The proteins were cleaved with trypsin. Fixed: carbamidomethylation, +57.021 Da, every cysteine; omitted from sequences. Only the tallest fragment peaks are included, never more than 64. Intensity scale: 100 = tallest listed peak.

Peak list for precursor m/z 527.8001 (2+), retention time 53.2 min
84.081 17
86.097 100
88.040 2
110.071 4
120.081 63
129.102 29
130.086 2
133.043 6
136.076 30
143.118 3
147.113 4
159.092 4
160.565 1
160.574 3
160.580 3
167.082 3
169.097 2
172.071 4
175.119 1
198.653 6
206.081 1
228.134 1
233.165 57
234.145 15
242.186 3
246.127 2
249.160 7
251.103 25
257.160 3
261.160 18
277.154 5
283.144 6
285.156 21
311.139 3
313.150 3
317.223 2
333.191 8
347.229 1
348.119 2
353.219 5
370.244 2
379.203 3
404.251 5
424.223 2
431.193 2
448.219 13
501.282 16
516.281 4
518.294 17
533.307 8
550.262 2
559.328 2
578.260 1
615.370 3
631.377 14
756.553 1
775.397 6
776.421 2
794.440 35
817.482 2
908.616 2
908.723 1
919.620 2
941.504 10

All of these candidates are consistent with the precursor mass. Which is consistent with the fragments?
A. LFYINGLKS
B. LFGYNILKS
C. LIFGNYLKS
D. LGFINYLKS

LFYINGLKS, listed as A. b and y ions matched to peaks: 9 for A, 5 for B, 3 for C and 3 for D.

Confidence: 99%
Peak annotations:
* 84.081 = imm. K-NH3
* 86.097 = imm. L/I
* 88.040 = y1-H2O
* 120.081 = imm. F
* 136.076 = imm. Y
* 172.071 = int NG
* 228.134 = int IN
* 233.165 = a2
* 234.145 = y2
* 242.186 = int LK
* 249.160 = int YI-CO
* 261.160 = b2
* 277.154 = int YI
* 283.144 = int FY-CO
* 285.156 = int ING
* 311.139 = int FY
* 347.229 = y3
* 404.251 = y4
* 424.223 = b3
* 448.219 = int YING
* 518.294 = y5
* 631.377 = y6
* 794.440 = y7
* 941.504 = y8